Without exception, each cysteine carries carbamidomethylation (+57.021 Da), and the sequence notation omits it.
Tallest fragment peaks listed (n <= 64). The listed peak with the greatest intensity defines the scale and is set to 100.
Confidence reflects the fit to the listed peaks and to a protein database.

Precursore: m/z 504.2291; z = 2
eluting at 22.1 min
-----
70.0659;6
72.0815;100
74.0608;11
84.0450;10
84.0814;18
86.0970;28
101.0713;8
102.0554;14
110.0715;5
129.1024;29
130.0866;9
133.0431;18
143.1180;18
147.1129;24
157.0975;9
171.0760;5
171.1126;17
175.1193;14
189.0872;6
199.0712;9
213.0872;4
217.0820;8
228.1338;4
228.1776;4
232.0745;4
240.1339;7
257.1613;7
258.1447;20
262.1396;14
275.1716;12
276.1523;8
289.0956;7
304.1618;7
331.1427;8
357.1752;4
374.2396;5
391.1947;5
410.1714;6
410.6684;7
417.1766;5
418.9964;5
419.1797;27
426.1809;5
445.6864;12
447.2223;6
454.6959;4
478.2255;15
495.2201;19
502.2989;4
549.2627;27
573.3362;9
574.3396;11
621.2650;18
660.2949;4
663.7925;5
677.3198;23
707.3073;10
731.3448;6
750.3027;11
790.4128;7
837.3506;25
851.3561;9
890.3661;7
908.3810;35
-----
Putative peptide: VACQASSER
Posterior probability: 0.90
PTMs: only the fixed ones; Elemental formula: C38H66N14O16S; Calculated monoisotopic mass: 1006.4502 Da; Share of listed intensity explained: 53%; Bonds covered: 8 of 8; Protein match: Unconventional myosin-XIX (MYO19, Q96H55); Location: 225-233; Taxon: Homo sapiens; Observed mass: 1006.444 Da; Stretches of unproven order: none
What each peak is:
- 72.0815: immonium V
- 84.0450: immonium E-H2O
- 101.0713: immonium Q
- 102.0554: immonium E
- 133.0431: immonium C(cam)
- 143.1180: a2
- 171.1126: b2
- 175.1193: y1
- 189.0872: internal-SE-CO
- 199.0712: internal-SE-H2O
- 217.0820: internal-SE
- 232.0745: internal-AC
- 289.0956: internal-CQ
- 304.1618: y2
- 331.1427: b3
- 391.1947: y3
- 410.1714: y7-H2O++
- 410.6684: y7-NH3++
- 419.1797: y7++
- 454.6959: y8++
- 478.2255: y4
- 549.2627: y5
- 660.2949: y6-NH3
- 677.3198: y6
- 837.3506: y7
- 908.3810: y8

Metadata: This sample is of Homo sapiens origin. The sample: material: glioblastoma cell line cells. Fragment ions were generated by HCD.